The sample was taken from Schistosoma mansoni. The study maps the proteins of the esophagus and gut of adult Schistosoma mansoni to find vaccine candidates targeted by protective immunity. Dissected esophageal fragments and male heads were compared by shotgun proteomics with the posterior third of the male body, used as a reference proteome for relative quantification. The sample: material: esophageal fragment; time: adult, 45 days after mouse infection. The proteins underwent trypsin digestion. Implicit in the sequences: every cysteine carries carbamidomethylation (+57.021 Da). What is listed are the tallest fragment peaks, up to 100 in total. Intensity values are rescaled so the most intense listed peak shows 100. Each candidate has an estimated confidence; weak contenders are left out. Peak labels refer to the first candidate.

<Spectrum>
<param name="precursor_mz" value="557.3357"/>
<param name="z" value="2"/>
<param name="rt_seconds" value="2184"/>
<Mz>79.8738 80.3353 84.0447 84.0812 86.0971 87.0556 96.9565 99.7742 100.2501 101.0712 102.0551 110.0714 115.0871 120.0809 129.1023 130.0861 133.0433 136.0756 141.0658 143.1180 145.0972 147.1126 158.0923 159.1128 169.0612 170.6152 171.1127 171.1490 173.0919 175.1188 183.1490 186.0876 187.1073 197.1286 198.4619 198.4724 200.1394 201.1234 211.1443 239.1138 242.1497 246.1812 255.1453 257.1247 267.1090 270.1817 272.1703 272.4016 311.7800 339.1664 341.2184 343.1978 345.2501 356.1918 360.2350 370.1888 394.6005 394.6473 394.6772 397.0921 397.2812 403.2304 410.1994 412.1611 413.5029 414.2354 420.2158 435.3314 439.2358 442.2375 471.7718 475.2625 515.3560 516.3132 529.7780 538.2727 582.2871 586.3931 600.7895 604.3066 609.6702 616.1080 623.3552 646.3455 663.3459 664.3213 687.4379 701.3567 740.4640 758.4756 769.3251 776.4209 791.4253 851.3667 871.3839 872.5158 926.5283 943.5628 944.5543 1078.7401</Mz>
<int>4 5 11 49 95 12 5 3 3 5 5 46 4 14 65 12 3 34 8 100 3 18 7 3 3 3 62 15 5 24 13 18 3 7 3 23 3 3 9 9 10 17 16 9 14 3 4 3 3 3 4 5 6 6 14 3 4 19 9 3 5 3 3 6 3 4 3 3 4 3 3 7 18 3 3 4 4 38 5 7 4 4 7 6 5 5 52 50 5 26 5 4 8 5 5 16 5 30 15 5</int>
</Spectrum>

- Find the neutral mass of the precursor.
  The value is 1112.657 Da, the product of (m/z − 1.00728) and 2.

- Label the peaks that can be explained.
  147.1126 = y1 +K, 246.1812 = y2 +V, 345.2501 = y3 +V, 515.3560 = y5 +GL, 586.3931 = y6 +A, 687.4379 = y7 +T, 758.4756 = y8 +A, 872.5158 = y9 +N, 943.5628 = y10 +A, 171.1127 = b2 +AV, 242.1497 = b3 +A, 356.1918 = b4 +N, 129.1023 = y1-H2O, 130.0861 = y1-NH3, 740.4640 = y8-H2O, 926.5283 = y10-NH3, 339.1664 = b4-NH3, 410.1994 = b5-NH3, 582.2871 = b7-NH3, 143.1180 = a2, 145.0972 = AT-CO internal, 158.0923 = AN-CO internal, 173.0919 = AT internal, 186.0876 = AN internal, 257.1247 = ANA internal, 270.1817 = GLV internal, 341.2184 = AGLV internal, 343.1978 = TAGL internal, 84.0812 = immonium K-NH3, 86.0971 = immonium L/I, 87.0556 = immonium N

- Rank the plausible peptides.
  AVANATAGLVVK
How sure: 99%

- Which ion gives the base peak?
  m/z 143.1180 is due to a2, that is, the first 2 residues (AV), charge 1+, minus CO.

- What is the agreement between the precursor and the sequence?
  Against the calculated m/z of 557.3350, the error is +1.3 ppm.